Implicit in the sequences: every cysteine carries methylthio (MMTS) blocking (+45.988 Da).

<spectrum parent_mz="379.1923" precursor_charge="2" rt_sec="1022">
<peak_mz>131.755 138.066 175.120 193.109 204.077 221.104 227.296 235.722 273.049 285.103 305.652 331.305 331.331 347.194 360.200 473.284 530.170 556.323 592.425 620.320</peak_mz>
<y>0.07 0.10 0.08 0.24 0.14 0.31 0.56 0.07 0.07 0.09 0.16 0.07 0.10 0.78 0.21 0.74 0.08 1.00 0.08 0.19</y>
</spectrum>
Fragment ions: 175.120 [y1 +R], 360.200 [y4 +AGG], 473.284 [y5 +L], 620.320 [y6 +M(ox)], 285.103 [b2 +HM(ox)], 556.323 [y6-64], 221.104 [b2-64], 347.194 [precursor-64^2]
Interpretation: HM(ox)LAGGR
ID confidence: secure
Alternatives: none in contention
PTMs: oxidation on M2
Monoisotopic mass: 756.3701 Da
Precursor mass error: -0.1 ppm
Share of listed intensity explained: 66%
Measured neutral mass: 756.370 Da
Order taken from the database: A4-G6

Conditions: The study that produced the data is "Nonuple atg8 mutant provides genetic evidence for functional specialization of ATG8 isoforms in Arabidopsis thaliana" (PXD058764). Sample source (organism): Arabidopsis thaliana. Sample details: strain: Col-0; material: seedlings, 7-day-old; extract: streptavidin pull-down of biotinylated proteins, on-bead trypsin digest. Protease used: trypsin. MS instrument: Orbitrap Exploris 480 | fragmentation: HCD.